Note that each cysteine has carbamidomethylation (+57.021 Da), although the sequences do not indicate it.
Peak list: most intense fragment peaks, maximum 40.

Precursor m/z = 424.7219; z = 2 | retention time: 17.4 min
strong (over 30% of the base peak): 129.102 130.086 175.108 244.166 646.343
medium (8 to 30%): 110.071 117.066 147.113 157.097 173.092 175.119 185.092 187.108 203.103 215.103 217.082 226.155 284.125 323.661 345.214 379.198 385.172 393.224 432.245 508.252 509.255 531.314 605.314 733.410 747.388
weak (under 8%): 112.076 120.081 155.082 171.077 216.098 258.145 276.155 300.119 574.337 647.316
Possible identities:
1. TTDVSTPK, probability 0.99
PTMs: none
Matched intensity: 64%
Bonds covered: 7 of 7
Protein match: Ankyrin-2 (ANK2, Q01484)
Position in protein: 2554-2561
Taxon: Homo sapiens
Neutral mass: 847.429 Da
Ions assigned:
mz,ion
244.17,y2
130.09,y1-NH3
129.10,y1-H2O
646.34,y6
175.11,a2
147.11,y1
531.31,y5
432.25,y4
203.10,b2
226.16,y2-H2O
345.21,y3
217.08,internal TD
187.11,internal VS
747.39,y7
185.09,b2-H2O
215.10,internal DV
300.12,b3-H2O

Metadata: The specimen is from Homo sapiens. The sample: clinical group: histologically normal; time: adult; material: frontal cortex; extract: SDS-PAGE gel protein fractionation; method: gel fractionation, LTQ Orbitrap Elite; fraction: 03. Digest: trypsin. Fragmentation = HCD.